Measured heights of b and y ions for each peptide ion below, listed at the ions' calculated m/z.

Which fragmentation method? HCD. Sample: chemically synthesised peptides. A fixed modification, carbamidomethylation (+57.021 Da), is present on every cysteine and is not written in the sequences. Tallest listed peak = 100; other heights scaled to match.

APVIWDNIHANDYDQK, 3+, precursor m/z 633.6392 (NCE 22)
147.1128	2	y1
169.0972	26	b2
268.1656	30	b3
275.1714	21	y2
381.2496	18	b4
495.7174	4	y8++
523.7745	6	b9++
552.2595	1	y9++
553.2617	5	y4
559.2931	3	b10++
567.3289	4	b5
609.2809	9	y10++
616.3146	2	b11++
666.7944	18	y11++
668.2886	1	y5
673.8280	4	b12++
682.3559	2	b6
759.8340	100	y12++
782.3315	3	y6
812.8732	30	b14++
816.3761	89	y13++
853.3687	6	y7
865.9103	59	y14++
876.9025	2	b15++
909.4828	1	b8
914.4366	7	y15++
990.4276	4	y8

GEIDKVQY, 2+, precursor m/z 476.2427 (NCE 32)
182.0812	62	y1
187.0713	100	b2
300.1554	6	b3
310.1397	26	y2
383.2107	5	y6++
409.2082	12	y3
415.1823	7	b4
537.3031	22	y4
543.2773	5	b5
642.3457	30	b6
652.3301	87	y5
765.4141	48	y6
770.4043	12	b7

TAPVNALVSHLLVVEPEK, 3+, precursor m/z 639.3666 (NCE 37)
147.1128	22	y1
173.0921	29	b2
270.1448	3	b3
276.1554	9	y2
373.2082	100	y3
502.2508	12	y4
532.3110	7	y9++
575.8270	5	y10++
601.3192	14	y5
625.3611	4	y11++
681.9032	4	y12++
700.3876	15	y6
717.4218	4	y13++
766.4457	2	b8
774.4432	11	y14++
813.4716	19	y7
823.9774	5	y15++
872.5038	2	y16++
926.5557	11	y8
1063.6146	5	y9
1150.6466	13	y10
1249.7151	8	y11
1362.7991	2	y12

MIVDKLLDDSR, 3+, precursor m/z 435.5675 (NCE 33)
175.1190	7	y1
245.1318	17	b2
262.1510	100	y2
344.2002	2	b3
377.1779	25	y3
423.7376	23	y7++
481.2511	18	y8++
492.2049	32	y4
522.2757	2	b9++
530.7853	17	y9++
587.3273	7	y10++
605.2889	75	y5
718.3730	59	y6
846.4680	13	y7
961.4949	16	y8
1060.5634	2	y9

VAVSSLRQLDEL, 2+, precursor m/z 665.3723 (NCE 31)
132.1019	11	y1
171.1128	100	b2
261.1445	6	y2
270.1812	22	b3
357.2133	8	b4
376.1714	7	y3
421.2481	3	b8++
444.2453	2	b5
489.2555	2	y4
535.3036	7	b10++
557.3293	1	b6
580.3195	4	y10++
599.8250	3	b11++
713.4304	12	b7
773.4152	17	y6
841.4890	10	b8
886.4993	14	y7
954.5731	21	b9
973.5313	29	y8
1060.5634	84	y9
1069.6000	26	b10
1159.6317	40	y10
1198.6426	12	b11
1230.6688	16	y11

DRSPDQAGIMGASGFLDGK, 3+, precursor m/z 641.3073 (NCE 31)
147.1128	7	y1
204.1343	12	y2
272.1353	1	b2
319.1612	14	y3
350.1565	4	b6++
359.1674	2	b3
385.6750	9	b7++
414.1858	22	b8++
432.2453	12	y4
470.7278	11	b9++
491.7368	7	y10++
536.2480	4	b10++
564.7587	6	b11++
571.2471	13	b5
579.3137	6	y5
600.2773	2	b12++
636.3351	24	y6
699.3057	13	b6
723.3672	30	y7
770.3428	13	b7
794.4043	16	y8
825.8932	3	y17++
827.3642	100	b8
851.4258	85	y9
940.4483	57	b9
982.4662	42	y10
1071.4888	4	b10
1095.5503	2	y11
1128.5103	3	b11
1152.5718	5	y12

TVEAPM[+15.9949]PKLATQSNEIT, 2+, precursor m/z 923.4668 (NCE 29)
120.0655	7	y1
201.1234	100	b2
233.1496	19	y2
330.1660	92	b3
362.1922	3	y3
401.2031	50	b4
476.2351	2	y4
498.2558	7	b5
563.2672	3	y5
578.3076	6	b11++
642.3369	7	b12++
645.2913	19	b6
685.8528	8	b13++
723.3689	12	y13++
742.8743	13	b14++
758.8875	2	y14++
807.3956	77	b15++
863.9376	4	b16++
870.4390	2	b8
983.5230	12	b9
1054.5602	22	b10
1155.6078	15	b11
1201.6423	15	y11
1283.6664	19	b12
1370.6985	11	b13
1445.7305	21	y13
1484.7413	8	b14
1516.7676	3	y14
1613.7839	14	b15
1645.8102	3	y15